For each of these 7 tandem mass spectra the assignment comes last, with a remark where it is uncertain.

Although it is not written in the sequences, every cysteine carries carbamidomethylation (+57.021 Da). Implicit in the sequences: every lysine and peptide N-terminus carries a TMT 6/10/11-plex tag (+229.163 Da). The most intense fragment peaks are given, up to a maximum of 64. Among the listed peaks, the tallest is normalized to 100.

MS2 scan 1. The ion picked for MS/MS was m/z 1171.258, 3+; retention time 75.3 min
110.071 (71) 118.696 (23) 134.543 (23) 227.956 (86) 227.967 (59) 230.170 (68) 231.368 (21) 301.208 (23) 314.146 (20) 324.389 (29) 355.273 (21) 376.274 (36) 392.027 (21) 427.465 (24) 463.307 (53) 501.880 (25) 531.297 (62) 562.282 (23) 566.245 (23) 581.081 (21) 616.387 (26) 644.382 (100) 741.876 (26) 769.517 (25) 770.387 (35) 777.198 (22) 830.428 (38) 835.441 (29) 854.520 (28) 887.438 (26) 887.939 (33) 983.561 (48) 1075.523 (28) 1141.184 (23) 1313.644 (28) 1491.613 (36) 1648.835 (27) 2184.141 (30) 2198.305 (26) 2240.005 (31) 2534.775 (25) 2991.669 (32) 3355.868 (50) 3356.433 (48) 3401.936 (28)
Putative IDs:
1. ATELPLECTTHGFSPVDLSNYTQQESK via the M+1 peak	fairly high
Bonds covered: 11 of 26
Explained peaks: 376.274 -> y(1); 463.307 -> y(2); 1313.644 -> y(9); 301.208 -> b(1); 531.297 -> b(3); 644.382 -> b(4); 854.520 -> b(6); 983.561 -> b(7); 741.876 -> b(11)++; 770.387 -> b(12)++; 887.438 -> b(14)++; 616.387 -> a(4); 110.071 -> immonium H; 230.170 -> cleaved tag; 887.939 -> b(14)++ isotope

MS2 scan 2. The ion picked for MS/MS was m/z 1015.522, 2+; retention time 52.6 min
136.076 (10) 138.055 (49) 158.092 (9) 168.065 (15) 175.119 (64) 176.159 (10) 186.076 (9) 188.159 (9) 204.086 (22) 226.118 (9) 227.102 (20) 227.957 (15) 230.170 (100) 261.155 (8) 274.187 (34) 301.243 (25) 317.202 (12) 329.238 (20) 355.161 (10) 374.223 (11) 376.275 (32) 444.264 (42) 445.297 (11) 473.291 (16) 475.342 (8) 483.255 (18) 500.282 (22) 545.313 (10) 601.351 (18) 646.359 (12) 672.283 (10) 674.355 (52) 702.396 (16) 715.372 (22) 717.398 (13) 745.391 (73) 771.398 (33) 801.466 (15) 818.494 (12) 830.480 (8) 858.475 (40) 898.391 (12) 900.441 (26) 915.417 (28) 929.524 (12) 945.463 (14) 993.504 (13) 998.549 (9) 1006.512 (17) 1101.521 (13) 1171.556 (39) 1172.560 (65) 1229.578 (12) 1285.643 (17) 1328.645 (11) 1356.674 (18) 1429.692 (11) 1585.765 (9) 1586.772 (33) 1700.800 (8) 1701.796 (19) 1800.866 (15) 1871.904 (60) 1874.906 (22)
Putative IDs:
1. SGVQTVQSVPTSEYYR	high
Bonds covered: 9 of 15; Peptide ends: one end was not made by the enzyme
Explained peaks: 175.119 -> y(1); 915.417 -> y(7); 1101.521 -> y(9); 1229.578 -> y(10); 1328.645 -> y(11); 1429.692 -> y(12); 317.202 -> b(1); 374.223 -> b(2); 473.291 -> b(3); 601.351 -> b(4); 702.396 -> b(5); 801.466 -> b(6); 929.524 -> b(7); 158.092 -> y(1)-NH3; 898.391 -> y(7)-NH3; 998.549 -> b(8)-H2O; 445.297 -> a(3); 1006.512 -> precursor-H2O++; 136.076 -> immonium Y; 230.170 -> cleaved tag
Looks chimeric with: VDTEALPETESQPEVR (2+, m/z 1015.02): 274.187 -> y(2); 444.264 -> b(2); 500.282 -> y(4); 545.313 -> b(3); 674.355 -> b(4); 715.372 -> y(6); 745.391 -> b(5); 858.475 -> b(6); 945.463 -> y(8); 1171.556 -> y(10); 1585.765 -> y(14); 1700.800 -> y(15)

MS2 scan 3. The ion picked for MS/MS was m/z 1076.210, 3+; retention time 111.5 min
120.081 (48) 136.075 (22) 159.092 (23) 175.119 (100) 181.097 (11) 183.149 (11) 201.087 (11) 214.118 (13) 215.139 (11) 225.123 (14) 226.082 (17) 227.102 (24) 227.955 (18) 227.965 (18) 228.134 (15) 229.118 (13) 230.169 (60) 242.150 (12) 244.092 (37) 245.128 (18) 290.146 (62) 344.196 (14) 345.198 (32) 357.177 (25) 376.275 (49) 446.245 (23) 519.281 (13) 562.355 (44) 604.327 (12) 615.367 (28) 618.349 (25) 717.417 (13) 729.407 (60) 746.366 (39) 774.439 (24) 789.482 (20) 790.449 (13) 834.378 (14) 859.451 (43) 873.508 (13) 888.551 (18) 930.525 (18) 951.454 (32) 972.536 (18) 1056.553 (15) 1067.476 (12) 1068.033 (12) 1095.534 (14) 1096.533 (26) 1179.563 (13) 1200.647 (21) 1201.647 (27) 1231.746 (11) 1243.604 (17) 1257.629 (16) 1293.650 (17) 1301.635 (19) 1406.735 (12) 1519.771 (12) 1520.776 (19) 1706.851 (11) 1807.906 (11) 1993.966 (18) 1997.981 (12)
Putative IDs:
1. SMAVVGVGLEGIGFNELEMLDEGMENVR via the M+2 peak	medium
Explained peaks: 175.119 -> y(1); 834.378 -> y(7); 519.281 -> b(3); 618.349 -> b(4); 717.417 -> b(5); 774.439 -> b(6); 873.508 -> b(7); 930.525 -> b(8); 120.081 -> immonium F; 230.169 -> cleaved tag

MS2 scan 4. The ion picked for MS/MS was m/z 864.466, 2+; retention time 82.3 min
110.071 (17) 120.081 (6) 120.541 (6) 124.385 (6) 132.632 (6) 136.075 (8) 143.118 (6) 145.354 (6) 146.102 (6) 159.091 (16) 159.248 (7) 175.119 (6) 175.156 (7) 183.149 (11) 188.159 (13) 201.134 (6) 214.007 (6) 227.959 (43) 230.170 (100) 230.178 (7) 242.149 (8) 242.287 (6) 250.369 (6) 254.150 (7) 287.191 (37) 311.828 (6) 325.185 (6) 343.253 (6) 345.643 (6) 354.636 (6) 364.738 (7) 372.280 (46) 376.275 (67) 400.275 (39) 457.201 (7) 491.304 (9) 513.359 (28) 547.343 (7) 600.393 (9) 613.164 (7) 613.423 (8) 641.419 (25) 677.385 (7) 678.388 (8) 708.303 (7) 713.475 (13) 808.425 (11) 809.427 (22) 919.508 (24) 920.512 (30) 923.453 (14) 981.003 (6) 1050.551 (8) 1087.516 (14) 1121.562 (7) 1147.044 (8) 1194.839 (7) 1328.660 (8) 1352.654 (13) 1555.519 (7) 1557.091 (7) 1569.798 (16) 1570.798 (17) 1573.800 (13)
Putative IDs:
1. GILQYDMWDK via the M+1 peak	high
Bonds covered: 9 of 9
Explained peaks: 376.275 -> y(1); 491.304 -> y(2); 677.385 -> y(3); 808.425 -> y(4); 923.453 -> y(5); 287.191 -> b(1); 400.275 -> b(2); 513.359 -> b(3); 641.419 -> b(4); 919.508 -> b(6); 1050.551 -> b(7); 372.280 -> a(2); 613.423 -> a(4); 136.075 -> immonium Y; 159.091 -> immonium W; 230.170 -> cleaved tag; 678.388 -> y(3) isotope; 809.427 -> y(4) isotope; 920.512 -> b(6) isotope

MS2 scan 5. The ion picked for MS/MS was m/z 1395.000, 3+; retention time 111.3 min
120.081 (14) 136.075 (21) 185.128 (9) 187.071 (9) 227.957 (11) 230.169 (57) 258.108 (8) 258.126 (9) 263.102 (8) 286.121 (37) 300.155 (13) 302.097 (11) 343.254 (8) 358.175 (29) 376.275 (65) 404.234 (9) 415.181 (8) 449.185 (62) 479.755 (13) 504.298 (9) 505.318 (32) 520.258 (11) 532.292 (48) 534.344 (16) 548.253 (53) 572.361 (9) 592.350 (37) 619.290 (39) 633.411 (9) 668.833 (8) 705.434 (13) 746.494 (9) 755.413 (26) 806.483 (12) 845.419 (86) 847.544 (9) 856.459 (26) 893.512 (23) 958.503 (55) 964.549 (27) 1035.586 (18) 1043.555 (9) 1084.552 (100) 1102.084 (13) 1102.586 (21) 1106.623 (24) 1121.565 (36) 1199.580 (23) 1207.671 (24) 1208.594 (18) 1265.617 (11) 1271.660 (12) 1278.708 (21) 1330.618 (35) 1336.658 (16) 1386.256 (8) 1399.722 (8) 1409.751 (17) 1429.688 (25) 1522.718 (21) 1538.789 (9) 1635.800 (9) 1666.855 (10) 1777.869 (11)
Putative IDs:
1. SSQPTDIYSGAGELAAALDDFDEGIVMDPMTYSEK via the M+1 peak	high
Bonds covered: 20 of 34
Explained peaks: 376.275 -> y(1); 505.318 -> y(2); 592.350 -> y(3); 755.413 -> y(4); 856.459 -> y(5); 1084.552 -> y(7); 1199.580 -> y(8); 1330.618 -> y(9); 1429.688 -> y(10); 404.234 -> b(2); 532.292 -> b(3); 845.419 -> b(6); 958.503 -> b(7); 1121.565 -> b(8); 1208.594 -> b(9); 1265.617 -> b(10); 1336.658 -> b(11); 1522.718 -> b(13); 1635.800 -> b(14); 1777.869 -> b(16); 504.298 -> a(3); 185.128 -> internal LA; 187.071 -> internal GE; 258.108 -> internal AGE; 263.102 -> internal DF; 300.155 -> internal GEL; 302.097 -> internal DEG; 415.181 -> internal ALDD; 120.081 -> immonium F; 136.075 -> immonium Y; 230.169 -> cleaved tag

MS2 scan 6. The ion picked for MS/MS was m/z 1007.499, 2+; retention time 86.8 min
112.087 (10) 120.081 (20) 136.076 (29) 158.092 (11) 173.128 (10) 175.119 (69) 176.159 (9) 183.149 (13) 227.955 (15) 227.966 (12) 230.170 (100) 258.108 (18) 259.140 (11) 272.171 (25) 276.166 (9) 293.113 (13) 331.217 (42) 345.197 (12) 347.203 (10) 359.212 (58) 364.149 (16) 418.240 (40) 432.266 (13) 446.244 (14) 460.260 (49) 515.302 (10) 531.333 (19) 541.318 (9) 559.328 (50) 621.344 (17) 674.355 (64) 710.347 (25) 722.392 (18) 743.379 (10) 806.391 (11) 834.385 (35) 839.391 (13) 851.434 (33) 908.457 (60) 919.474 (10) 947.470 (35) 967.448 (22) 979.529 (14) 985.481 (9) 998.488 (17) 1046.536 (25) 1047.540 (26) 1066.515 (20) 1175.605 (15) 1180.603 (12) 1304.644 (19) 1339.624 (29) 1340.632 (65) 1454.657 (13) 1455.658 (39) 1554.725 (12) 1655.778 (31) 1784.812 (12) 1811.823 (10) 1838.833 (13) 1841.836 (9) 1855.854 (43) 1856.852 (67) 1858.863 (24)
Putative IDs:
1. ETVDCLVQEYEAATR via the M+1 peak	high
Bonds covered: 13 of 14
Explained peaks: 175.119 -> y(1); 276.166 -> y(2); 347.203 -> y(3); 418.240 -> y(4); 710.347 -> y(6); 839.391 -> y(7); 967.448 -> y(8); 1066.515 -> y(9); 1339.624 -> y(11); 1454.657 -> y(12); 359.212 -> b(1); 460.260 -> b(2); 559.328 -> b(3); 674.355 -> b(4); 834.385 -> b(5); 947.470 -> b(6); 1046.536 -> b(7); 158.092 -> y(1)-NH3; 259.140 -> y(2)-NH3; 541.318 -> b(3)-H2O; 331.217 -> a(1); 432.266 -> a(2); 531.333 -> a(3); 806.391 -> a(5); 919.474 -> a(6); 998.488 -> precursor-NH3++; 258.108 -> internal QE; 293.113 -> internal EY; 364.149 -> internal YEA; 112.087 -> immonium R-NH3; 136.076 -> immonium Y; 230.170 -> cleaved tag; 1047.540 -> b(7) isotope; 1340.632 -> y(11) isotope; 1455.658 -> y(12) isotope

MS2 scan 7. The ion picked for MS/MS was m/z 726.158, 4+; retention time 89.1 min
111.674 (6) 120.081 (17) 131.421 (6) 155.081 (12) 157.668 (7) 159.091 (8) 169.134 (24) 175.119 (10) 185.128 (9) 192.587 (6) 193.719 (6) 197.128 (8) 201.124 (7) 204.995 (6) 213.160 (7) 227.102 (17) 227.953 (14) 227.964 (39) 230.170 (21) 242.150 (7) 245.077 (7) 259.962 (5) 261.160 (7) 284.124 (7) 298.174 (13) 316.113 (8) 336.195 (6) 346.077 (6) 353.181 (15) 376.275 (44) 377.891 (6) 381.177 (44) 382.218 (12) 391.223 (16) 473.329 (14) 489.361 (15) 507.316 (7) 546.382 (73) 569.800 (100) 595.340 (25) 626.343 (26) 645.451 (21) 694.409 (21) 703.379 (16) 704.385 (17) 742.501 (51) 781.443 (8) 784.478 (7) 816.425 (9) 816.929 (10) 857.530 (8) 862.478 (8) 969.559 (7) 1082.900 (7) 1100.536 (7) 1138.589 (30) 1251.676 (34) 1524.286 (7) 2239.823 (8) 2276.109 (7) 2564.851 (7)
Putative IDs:
1. DLHVSLEDLPGPEVLAEDPVGLK via the M+1 peak	high
Bonds covered: 13 of 22
Explained peaks: 376.275 -> y(1); 489.361 -> y(2); 546.382 -> y(3); 645.451 -> y(4); 742.501 -> y(5); 857.530 -> y(6); 595.340 -> b(3); 298.174 -> b(3)++; 694.409 -> b(4); 781.443 -> b(5); 391.223 -> b(5)++; 1138.589 -> b(8); 569.800 -> b(8)++; 1251.676 -> b(9); 626.343 -> b(9)++; 703.379 -> b(11)++; 816.425 -> b(13)++; 382.218 -> b(5)-H2O++; 155.081 -> internal PG; 169.134 -> internal PV-CO; 185.128 -> internal LA; 197.128 -> internal PV; 201.124 -> internal SL; 213.160 -> internal VL; 227.102 -> internal PE; 245.077 -> internal ED; 284.124 -> internal GPE; 316.113 -> internal AED; 381.177 -> internal PGPE; 230.170 -> cleaved tag; 816.929 -> b(13)++ isotope

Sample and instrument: The sample comes from Drosophila melanogaster. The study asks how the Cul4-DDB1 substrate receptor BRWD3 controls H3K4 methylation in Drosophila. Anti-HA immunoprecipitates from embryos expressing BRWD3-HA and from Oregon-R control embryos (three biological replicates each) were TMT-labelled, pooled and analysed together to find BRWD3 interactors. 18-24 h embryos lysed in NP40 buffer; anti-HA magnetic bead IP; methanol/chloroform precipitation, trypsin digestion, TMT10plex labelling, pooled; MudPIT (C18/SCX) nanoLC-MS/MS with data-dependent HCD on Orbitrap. Conditions of this sample: material: embryos; time: 18-24 h after egg laying; extract: anti-HA immunoprecipitation; mixed conditions: BRWD3-HA IP and Oregon-R control IP, 3 replicates each. Enzyme: trypsin. Mass spectrometer: Orbitrap Fusion. Fragmentation method: HCD.